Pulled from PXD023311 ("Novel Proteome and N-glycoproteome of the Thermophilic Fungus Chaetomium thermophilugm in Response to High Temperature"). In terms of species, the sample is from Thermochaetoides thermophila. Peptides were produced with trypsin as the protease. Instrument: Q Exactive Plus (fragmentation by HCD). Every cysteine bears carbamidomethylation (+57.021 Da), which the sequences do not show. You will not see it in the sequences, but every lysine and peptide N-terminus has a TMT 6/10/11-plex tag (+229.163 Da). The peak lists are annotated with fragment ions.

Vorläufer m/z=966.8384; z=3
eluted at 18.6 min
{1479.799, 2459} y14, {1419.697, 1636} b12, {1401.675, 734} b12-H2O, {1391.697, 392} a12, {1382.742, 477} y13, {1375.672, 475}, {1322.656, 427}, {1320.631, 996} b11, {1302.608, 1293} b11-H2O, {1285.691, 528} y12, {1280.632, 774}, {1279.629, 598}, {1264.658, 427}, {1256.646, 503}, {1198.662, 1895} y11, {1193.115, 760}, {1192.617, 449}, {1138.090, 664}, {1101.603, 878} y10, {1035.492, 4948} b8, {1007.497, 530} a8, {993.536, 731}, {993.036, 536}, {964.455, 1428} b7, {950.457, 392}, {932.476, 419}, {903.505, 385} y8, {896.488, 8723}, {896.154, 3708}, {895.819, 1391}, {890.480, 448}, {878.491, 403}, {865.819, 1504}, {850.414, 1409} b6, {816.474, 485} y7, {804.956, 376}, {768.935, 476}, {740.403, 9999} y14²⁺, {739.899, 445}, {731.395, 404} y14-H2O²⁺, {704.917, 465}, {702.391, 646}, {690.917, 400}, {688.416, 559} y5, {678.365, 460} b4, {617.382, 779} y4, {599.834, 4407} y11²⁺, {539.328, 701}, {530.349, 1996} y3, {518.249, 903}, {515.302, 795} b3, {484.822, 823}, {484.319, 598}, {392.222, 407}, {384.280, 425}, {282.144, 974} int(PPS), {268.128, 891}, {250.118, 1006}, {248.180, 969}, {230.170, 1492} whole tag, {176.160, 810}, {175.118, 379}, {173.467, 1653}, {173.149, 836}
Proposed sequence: DGIYGDNAPSTVPPSPPTSGAASPGK (prob. 90%)
Modified residues: only the fixed ones; Molecular formula: C121[13C]8H202N30[15N]2O43; Share of listed intensity explained: 54%; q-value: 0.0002; Source protein: Ysc84 actin-binding domain-containing protein (CTHT_0020290, G0S3A4); Protein's organism: Chaetomium thermophilum